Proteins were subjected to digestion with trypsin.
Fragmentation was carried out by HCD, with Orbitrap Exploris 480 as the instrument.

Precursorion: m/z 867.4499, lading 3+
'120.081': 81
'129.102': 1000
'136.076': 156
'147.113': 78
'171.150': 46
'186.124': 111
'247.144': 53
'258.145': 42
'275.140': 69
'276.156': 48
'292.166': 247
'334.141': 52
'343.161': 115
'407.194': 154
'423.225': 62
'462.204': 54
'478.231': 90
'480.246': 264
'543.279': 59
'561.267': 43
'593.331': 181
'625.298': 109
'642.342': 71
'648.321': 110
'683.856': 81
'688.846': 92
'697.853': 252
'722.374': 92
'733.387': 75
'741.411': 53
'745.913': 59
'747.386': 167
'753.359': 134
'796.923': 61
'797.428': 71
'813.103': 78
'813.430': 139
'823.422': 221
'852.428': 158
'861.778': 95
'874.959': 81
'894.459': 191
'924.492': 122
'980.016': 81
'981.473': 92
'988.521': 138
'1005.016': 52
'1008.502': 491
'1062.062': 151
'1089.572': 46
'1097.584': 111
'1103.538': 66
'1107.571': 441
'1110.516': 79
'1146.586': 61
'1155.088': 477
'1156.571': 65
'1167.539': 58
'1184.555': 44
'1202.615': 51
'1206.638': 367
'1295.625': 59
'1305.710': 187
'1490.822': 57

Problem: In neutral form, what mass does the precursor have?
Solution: Applying (m/z − 1.00728) × 3 yields 2599.328 Da.

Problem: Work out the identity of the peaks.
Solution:
- y1 +K, 147.113
- y2 +E, 276.156
- y3 +F, 423.225
- y4 +G, 480.246
- y5 +I, 593.331
- y6 +E, 722.374
- y7 +T, 823.422
- y8 +A, 894.459
- y9 +N, 1008.502
- y10 +V, 1107.571
- y11 +V, 1206.638
- y12 +V, 1305.710
- y14 +GK, 1490.822
- y14++, 745.913
- y16++ +EE, 874.959
- y17++ +V, 924.492
- y18++ +Q, 988.521
- y19++ +F, 1062.062
- y20++ +A, 1097.584
- y21++ +D, 1155.088
- b2 +YK, 292.166
- b3 +D, 407.194
- b4 +A, 478.231
- b5 +F, 625.298
- b6 +Q, 753.359
- b7 +V, 852.428
- b8 +E, 981.473
- b9 +E, 1110.516
- b10 +G, 1167.539
- b11 +K, 1295.625
- b11++, 648.321
- b12++ +V, 697.853
- b13++ +V, 747.386
- b14++ +V, 796.923
- y1-H2O, 129.102
- y2-H2O, 258.145
- y18-NH3++, 980.016
- y21-NH3++, 1146.586
- b2-NH3, 275.140
- b12-H2O++, 688.846
- precursor-NH3+++, 861.778
- internal GK, 186.124
- internal DAF, 334.141
- Imm-F, 120.081
- Imm-Y, 136.076
- b14++ iso1, 797.428

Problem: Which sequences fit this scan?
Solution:
1) YKDAFQVEEGKVVVNATEIGFEK, confident, 99%

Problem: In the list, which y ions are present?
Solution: y1, y2, y3, y4, y5, y6, y7, y8, y9, y10, y11, y12, y14, y16, y17, y18, y19, y20 and y21.